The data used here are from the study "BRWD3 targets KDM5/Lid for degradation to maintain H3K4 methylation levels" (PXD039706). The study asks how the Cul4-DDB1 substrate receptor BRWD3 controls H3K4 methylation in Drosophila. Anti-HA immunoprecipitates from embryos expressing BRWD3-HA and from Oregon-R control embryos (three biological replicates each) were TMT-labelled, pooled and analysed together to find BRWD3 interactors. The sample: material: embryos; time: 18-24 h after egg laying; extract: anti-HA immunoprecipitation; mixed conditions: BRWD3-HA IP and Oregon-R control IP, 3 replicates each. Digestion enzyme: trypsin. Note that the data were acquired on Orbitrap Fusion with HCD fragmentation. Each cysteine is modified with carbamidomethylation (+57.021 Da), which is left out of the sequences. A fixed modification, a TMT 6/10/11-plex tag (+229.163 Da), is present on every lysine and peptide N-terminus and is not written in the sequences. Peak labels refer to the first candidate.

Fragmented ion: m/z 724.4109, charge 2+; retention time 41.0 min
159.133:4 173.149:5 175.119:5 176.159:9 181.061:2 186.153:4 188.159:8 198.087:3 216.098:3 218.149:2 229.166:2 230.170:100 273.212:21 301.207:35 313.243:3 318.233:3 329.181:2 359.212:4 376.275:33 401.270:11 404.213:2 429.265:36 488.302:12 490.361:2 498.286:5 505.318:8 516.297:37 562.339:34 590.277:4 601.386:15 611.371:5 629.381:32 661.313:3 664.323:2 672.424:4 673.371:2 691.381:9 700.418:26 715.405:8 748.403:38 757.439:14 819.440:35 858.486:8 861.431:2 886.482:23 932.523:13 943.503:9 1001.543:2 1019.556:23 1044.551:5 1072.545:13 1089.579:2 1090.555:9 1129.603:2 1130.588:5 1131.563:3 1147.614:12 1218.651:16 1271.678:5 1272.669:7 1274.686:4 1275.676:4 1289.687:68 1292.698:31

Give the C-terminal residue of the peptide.
That is lysine (K).

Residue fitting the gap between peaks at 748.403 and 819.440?
The gap is 71.037, which matches alanine (A), residue mass 71.037.

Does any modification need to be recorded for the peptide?
Modifications to report: none.

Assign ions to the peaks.
376.275: y1
505.318: y2
562.339: y3
691.381: y4
748.403: y5
819.440: y6
932.523: y7
1019.556: y8
1147.614: y9
301.207: b1
429.265: b2
516.297: b3
629.381: b4
700.418: b5
757.439: b6
886.482: b7
943.503: b8
1072.545: b9
673.371: y4-H2O
1001.543: y8-H2O
1129.603: y9-H2O
1130.588: y9-NH3
498.286: b3-H2O
611.371: b4-H2O
273.212: a1
401.270: a2
488.302: a3
601.386: a4
672.424: a5
858.486: a7
1044.551: a9
715.405: prec-H2O(2+)
198.087: int(QS-H2O)
216.098: int(QS)
329.181: int(QSL)
230.170: cleaved tag

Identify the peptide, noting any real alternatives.
AQSLAGEGEK
Estimated confidence: 99%

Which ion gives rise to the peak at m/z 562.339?
Peak m/z 562.339 -> y3: the last 3 residues (GEK), charge 1+.

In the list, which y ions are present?
y1, y2, y3, y4, y5, y6, y7, y8 and y9.